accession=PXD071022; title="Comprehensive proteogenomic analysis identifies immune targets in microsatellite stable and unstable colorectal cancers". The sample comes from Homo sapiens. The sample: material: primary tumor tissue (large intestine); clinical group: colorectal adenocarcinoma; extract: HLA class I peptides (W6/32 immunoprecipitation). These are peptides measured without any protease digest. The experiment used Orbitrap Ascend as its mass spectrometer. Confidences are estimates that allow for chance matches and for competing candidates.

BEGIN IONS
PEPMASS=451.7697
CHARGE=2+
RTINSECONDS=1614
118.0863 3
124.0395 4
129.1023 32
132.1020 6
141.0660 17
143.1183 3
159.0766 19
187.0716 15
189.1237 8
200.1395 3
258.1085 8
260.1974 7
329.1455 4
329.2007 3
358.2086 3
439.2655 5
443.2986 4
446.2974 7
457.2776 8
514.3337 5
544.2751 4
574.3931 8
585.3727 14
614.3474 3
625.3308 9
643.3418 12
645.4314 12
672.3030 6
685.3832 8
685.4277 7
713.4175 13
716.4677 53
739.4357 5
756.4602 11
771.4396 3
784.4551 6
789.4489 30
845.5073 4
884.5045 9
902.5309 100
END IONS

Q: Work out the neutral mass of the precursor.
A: 901.525 Da. Working: subtract the proton mass 1.00728 from the m/z, then multiply by 2.

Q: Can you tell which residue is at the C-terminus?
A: Leucine or isoleucine, written L/I.

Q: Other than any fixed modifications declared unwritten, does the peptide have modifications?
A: Negative.

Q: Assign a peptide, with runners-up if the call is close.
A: GEAAKSVKL
Reliability: 0.99

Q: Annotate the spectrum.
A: precursor (902.5309), y7 (716.4677), a2 (159.0766), b2 (187.0716), y6 (645.4314), b7 (643.3418), b7-H2O (625.3308), y5 (574.3931), b3 (258.1085), y2 (260.1974), y4 (446.2974), y1 (132.1020), int(KSVK) (443.2986), b6 (544.2751), y8 (845.5073), b4 (329.1455), b8 (771.4396), int(AAKS) (358.2086)